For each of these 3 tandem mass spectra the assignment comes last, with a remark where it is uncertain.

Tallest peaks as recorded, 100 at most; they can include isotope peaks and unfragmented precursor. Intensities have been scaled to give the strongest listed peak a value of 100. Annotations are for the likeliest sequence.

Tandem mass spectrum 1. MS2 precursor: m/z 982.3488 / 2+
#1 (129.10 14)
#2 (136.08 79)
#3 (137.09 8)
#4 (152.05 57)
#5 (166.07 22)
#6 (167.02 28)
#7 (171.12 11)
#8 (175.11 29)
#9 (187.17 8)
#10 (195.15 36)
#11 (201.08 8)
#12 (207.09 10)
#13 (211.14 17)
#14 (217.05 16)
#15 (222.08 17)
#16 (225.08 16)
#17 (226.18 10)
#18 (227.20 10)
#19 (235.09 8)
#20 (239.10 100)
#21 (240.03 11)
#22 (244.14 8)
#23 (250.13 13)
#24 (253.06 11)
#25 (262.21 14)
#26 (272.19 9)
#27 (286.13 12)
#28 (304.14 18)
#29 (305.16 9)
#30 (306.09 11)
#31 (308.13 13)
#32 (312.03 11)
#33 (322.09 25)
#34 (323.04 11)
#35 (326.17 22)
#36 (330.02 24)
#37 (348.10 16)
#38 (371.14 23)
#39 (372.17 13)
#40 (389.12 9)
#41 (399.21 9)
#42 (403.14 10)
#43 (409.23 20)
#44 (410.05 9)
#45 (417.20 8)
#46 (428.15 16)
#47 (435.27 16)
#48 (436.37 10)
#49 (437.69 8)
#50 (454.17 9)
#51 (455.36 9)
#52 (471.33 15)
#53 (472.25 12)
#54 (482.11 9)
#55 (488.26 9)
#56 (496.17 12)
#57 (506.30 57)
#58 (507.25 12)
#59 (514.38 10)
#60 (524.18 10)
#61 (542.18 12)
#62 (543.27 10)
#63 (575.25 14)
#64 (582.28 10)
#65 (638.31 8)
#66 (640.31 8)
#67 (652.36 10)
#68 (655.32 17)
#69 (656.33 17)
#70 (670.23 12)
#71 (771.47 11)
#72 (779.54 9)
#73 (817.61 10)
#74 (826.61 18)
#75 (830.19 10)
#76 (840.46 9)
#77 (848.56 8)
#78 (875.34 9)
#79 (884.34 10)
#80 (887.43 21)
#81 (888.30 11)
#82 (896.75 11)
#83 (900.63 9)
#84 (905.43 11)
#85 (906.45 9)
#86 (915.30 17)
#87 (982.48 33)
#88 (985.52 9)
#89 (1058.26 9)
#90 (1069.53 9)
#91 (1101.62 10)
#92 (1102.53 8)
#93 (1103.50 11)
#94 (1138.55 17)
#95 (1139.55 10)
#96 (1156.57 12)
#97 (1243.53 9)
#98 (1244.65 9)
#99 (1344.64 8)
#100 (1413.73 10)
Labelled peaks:
175.11  y_1
262.21  y_2
506.30  y_4
542.18  y_9++
239.10  b_2
326.17  b_3
244.14  y_2-H2O
488.26  y_4-H2O
575.25  y_5-H3PO4
308.13  b_3-H2O
496.17  b_5-H2O
670.23  b_7-H3PO4
840.46  b_9-H3PO4
211.14  a_2
399.21  a_4
409.23  y_3 or b_4-H2O
507.25  y_4 iso1
Matches:
1. THSTSSS(ph)IGS(ph)GES(ph)PFSR - 30%
2. THSTSS(ph)SIGS(ph)GES(ph)PFSR - 20%
3. THSTSS(ph)S(ph)IGSGES(ph)PFSR - 10%
4. THST(ph)SSSIGS(ph)GES(ph)PFSR - 5%
5. something else - 35%
The site of the modification is ambiguous.
Measured neutral mass: 1962.683 Da

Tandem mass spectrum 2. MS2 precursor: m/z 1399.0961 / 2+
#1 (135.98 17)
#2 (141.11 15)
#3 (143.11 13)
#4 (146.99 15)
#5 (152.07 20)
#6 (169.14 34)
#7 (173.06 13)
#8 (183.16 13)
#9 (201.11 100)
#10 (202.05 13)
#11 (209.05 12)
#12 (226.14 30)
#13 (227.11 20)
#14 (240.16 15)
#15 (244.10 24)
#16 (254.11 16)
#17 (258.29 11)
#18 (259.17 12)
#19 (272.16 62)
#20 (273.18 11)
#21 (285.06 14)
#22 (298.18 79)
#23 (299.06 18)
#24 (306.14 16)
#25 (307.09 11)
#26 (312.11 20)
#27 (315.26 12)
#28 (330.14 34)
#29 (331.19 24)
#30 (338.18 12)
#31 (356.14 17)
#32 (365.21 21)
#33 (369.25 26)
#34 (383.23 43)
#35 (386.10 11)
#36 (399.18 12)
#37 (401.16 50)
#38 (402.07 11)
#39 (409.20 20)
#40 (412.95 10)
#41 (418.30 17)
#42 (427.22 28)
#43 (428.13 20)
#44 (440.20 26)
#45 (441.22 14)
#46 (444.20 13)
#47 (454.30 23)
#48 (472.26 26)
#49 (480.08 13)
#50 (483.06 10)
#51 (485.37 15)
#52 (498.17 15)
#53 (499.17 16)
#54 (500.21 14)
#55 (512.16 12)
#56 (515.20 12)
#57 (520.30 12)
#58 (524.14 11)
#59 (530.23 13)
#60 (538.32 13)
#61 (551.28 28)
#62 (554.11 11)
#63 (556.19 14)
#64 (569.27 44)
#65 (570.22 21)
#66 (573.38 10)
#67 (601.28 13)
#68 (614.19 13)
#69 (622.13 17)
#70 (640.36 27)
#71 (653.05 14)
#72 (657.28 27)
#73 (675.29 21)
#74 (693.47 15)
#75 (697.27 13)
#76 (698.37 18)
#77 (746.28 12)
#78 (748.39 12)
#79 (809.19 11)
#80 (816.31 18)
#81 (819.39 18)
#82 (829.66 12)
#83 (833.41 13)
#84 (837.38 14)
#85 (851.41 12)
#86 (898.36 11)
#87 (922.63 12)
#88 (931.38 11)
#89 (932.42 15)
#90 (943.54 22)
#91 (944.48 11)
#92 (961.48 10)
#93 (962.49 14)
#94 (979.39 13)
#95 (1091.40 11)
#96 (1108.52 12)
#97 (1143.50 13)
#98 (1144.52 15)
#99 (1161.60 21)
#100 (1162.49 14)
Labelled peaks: nothing assigned
Matches: none found
Measured neutral mass: 2796.178 Da

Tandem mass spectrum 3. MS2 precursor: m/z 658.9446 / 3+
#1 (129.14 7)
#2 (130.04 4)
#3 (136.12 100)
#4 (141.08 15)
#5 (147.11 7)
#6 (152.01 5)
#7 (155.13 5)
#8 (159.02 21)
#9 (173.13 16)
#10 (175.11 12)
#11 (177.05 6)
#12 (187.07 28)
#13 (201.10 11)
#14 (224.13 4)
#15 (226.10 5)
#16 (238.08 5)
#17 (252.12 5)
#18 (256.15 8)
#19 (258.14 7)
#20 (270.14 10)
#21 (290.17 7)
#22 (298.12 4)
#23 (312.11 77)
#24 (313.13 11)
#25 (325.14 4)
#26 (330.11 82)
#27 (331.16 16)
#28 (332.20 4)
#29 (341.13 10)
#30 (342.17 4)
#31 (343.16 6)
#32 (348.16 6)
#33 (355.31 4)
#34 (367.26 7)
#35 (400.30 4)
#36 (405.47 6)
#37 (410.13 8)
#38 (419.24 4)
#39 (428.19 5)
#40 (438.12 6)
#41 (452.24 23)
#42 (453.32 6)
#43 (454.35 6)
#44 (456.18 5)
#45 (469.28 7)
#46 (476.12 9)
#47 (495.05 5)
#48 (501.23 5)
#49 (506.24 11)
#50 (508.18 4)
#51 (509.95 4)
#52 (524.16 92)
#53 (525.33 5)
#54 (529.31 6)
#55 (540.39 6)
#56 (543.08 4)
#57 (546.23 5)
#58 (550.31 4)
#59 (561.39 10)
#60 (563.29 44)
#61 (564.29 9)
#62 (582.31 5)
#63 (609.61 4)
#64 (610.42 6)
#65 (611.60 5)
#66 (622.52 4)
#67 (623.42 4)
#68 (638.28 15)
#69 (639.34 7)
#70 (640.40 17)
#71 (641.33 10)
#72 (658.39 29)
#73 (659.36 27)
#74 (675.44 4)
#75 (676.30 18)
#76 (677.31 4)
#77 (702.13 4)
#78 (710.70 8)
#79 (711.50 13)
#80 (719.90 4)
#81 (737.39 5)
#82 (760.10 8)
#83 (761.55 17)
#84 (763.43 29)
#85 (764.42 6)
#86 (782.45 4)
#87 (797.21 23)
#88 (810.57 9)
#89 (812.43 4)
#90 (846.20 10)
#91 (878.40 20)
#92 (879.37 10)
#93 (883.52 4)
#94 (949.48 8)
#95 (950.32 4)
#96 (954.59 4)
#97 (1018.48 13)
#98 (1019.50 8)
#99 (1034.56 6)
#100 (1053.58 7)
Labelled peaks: nothing assigned
Matches: no confident match
Measured neutral mass: 1973.812 Da

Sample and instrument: The sample analysed here came from Mus musculus. Instrument = Orbitrap Fusion Lumos. Expect fragment mass errors of up to 0.5 m/z.